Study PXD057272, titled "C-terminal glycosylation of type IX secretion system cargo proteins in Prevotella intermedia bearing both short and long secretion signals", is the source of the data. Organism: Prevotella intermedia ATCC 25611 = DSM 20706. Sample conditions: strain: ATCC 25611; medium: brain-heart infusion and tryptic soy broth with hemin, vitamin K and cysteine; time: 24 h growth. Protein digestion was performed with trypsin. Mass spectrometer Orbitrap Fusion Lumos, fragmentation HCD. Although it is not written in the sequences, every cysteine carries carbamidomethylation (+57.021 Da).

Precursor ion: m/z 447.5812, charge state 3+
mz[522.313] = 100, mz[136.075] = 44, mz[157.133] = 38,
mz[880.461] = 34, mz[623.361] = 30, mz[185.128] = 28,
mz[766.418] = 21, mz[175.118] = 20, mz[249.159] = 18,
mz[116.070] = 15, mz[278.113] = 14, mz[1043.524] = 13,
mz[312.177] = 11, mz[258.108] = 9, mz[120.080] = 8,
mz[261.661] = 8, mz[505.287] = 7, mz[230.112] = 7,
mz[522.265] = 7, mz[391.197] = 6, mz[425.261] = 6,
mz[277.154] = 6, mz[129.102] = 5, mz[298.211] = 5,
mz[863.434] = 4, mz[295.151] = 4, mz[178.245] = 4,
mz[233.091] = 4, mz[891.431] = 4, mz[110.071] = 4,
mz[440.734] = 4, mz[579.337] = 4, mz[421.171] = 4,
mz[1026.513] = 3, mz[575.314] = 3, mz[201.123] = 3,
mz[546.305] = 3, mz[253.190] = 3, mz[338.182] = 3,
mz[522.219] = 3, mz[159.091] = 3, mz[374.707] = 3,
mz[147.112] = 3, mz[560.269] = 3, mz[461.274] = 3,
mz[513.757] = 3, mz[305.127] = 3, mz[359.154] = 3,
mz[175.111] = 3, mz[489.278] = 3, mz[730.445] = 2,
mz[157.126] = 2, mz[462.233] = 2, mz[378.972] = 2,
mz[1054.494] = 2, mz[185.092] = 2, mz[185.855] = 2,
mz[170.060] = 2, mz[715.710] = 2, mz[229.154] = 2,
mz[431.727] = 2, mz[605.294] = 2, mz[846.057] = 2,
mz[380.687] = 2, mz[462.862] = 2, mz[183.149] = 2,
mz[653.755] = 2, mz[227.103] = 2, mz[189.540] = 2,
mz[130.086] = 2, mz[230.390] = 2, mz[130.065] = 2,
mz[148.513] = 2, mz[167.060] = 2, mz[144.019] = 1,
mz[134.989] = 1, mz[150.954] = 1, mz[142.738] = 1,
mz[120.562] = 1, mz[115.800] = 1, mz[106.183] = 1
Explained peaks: 175.118 y1 +R | 312.177 y2 +H | 425.261 y3 +L | 522.313 y4 +P | 261.661 y4++ | 623.361 y5 +T | 766.418 y6 +E(+14.02) | 880.461 y7 +N | 440.734 y7++ | 1043.524 y8 +Y | 522.265 y8++ | 185.128 b2 +IA | 298.211 b3 +L | 461.274 b4 +Y | 575.314 b5 +N | 295.151 y2-NH3 | 505.287 y4-NH3 | 374.707 y6-H2O++ | 863.434 y7-NH3 | 431.727 y7-H2O++ | 513.757 y8-NH3++ | 157.133 a2 | 230.112 internal NE(+14.02)-CO | 249.159 internal LY-CO | 258.108 internal NE(+14.02) | 277.154 internal LY | 278.113 internal YN | 359.154 internal NE(+14.02)T | 391.197 internal LYN | 421.171 internal YNE(+14.02) | 462.233 internal ALYN | 522.219 internal YNE(+14.02)T | 110.071 immonium H | 136.075 immonium Y
Top candidate: IALYNE(+14.02)TPLHR
How sure: 0.90
PTMs: methylation on E6
Elemental formula: C61H97N17O17
Precursor mass error: -2.3 ppm
Explained intensity: 79%
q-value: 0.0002
Measured neutral mass: 1339.722 Da